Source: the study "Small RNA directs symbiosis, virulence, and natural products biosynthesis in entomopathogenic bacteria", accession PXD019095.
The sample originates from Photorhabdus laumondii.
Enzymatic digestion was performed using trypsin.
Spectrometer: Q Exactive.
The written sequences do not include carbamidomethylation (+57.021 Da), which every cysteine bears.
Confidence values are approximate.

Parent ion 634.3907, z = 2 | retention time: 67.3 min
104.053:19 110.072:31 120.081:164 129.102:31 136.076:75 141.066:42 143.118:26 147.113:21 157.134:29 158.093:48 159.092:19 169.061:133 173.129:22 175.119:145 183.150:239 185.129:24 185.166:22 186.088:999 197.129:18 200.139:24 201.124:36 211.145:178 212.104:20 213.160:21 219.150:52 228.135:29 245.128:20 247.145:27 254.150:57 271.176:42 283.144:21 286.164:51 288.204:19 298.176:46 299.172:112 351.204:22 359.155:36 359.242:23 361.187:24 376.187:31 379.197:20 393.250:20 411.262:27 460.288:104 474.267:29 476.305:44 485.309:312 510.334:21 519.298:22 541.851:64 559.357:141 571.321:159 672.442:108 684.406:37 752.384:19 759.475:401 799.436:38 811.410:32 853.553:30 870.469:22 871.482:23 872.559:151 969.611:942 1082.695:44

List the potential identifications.
ANLPLSLVTALR
P(correct): 0.99

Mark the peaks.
{"175.119": "y1", "288.204": "y2", "359.242": "y3", "460.288": "y4", "559.357": "y5", "672.442": "y6", "759.475": "y7", "872.559": "y8", "969.611": "y9", "485.309": "y9^2+", "1082.695": "y10", "541.851": "y10^2+", "186.088": "b2", "299.172": "b3", "476.305": "y9-H2O^2+", "169.061": "b2-NH3", "379.197": "b4-NH3", "158.093": "a2", "271.176": "a3", "157.134": "internal AL-CO", "173.129": "internal LS-CO", "183.150": "internal LP-CO", "185.129": "internal AL", "185.166": "internal LV-CO", "200.139": "internal NL-CO", "201.124": "internal LS", "211.145": "internal LP", "213.160": "internal LV", "228.135": "internal NL", "298.176": "internal PLS", "411.262": "internal LPLS", "510.334": "internal PLSLV"}

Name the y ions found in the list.
y1, y2, y3, y4, y5, y6, y7, y8, y9 and y10.